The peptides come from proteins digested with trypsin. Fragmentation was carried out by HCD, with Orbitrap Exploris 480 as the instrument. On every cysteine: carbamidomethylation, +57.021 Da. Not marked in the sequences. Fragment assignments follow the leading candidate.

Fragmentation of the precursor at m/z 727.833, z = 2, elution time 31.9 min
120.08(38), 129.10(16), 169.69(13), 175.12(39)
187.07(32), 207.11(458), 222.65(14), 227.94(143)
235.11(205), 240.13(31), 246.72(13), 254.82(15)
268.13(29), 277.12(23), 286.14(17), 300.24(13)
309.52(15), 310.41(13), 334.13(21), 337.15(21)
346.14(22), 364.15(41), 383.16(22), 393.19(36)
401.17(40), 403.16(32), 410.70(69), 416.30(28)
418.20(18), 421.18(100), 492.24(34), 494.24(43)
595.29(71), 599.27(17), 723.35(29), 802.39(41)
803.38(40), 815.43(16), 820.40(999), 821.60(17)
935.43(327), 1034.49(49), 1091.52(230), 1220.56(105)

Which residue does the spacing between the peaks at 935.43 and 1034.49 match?
It works out to 99.06, which fits valine (V) (residue mass 99.07).

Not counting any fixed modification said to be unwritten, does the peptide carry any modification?
Modifications to report: none.

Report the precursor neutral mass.
Neutral mass: 1453.651 Da; formula: (m/z − 1.00728) × 2.

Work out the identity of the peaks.
175.12: y1 +R, 393.19: y3 +SM, 494.24: y4 +T, 595.29: y5 +T, 723.35: y6 +Q, 820.40: y7 +P, 410.70: y7++, 935.43: y8 +D, 1034.49: y9 +V, 1091.52: y10 +G, 1220.56: y11 +E, 235.11: b2 +SF, 364.15: b3 +E, 421.18: b4 +G, 802.39: y7-H2O, 803.38: y7-NH3, 346.14: b3-H2O, 403.16: b4-H2O, 207.11: a2, 187.07: EG internal, 268.13: EGV-H2O internal, 277.12: FE internal, 286.14: EGV internal, 401.17: EGVD internal, 120.08: Imm-F

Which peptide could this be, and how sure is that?
SFEGVDPQTTSMR
Chance of being right: 99%

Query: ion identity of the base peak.
Assignment for m/z 820.40: y7, i.e. the last 7 residues (PQTTSMR), charge 1+.